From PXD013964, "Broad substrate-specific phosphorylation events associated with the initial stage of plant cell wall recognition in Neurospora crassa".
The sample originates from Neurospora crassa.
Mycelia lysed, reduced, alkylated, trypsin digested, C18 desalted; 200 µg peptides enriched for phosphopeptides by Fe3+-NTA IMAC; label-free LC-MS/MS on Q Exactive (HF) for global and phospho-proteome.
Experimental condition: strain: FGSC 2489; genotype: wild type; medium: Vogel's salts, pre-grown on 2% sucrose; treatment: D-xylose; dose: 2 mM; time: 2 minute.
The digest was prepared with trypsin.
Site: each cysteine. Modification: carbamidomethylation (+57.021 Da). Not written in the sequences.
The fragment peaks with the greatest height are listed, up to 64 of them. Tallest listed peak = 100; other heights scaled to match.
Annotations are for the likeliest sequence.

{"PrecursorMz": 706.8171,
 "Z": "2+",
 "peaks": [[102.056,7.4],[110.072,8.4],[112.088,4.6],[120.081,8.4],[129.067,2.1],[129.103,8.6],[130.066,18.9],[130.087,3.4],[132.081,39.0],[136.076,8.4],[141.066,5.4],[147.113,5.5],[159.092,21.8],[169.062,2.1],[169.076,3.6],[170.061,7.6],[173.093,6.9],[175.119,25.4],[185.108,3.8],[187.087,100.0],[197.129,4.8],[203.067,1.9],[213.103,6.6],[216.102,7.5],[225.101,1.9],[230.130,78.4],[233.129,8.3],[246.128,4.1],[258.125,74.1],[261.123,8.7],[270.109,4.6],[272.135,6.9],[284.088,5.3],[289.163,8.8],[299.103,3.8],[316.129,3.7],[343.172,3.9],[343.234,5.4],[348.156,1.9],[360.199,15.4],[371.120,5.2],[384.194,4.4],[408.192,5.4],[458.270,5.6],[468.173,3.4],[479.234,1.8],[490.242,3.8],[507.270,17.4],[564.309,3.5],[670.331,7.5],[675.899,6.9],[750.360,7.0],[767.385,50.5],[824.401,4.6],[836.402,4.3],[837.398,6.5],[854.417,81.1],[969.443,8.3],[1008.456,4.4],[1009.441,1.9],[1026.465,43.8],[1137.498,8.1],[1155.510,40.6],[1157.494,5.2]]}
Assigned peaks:
y1+	175.119
y2+	289.163
y3+	360.199
y4+	507.270
y5+	670.331
y6+	767.385
y6++	384.194
y7+	854.417
y8+	969.443
y9+	1026.465
y10+	1155.510
b2+	258.125
y2-NH3+	272.135
y3-NH3+	343.172
y4-NH3+	490.242
y6-NH3+	750.360
y7-H2O+	836.402
y7-NH3+	837.398
y9-H2O+	1008.456
y9-NH3+	1009.441
y10-H2O+	1137.498
a2+	230.130
int DS	203.067
int PY-CO	233.129
int PY	261.123
int WE	316.129
int SPY	348.156
int PYF	408.192
imm E	102.056
imm R-NH3	112.088
imm F	120.081
imm Y	136.076
imm W	159.092
Proposed peptide: AWEGDSPYFANR
Conf.: 99%
Mods: none | Theoretical neutral mass: 1411.6157 Da | Error: +2.8 ppm | Share of listed intensity explained: 66% | Backbone bonds with an ion: 10 of 11 | From protein: Large ribosomal subunit protein uL5m (mrpl7, Q1K6P0) | Observed mass: 1411.620 Da | Order not fixed by the main ion series: A1-W2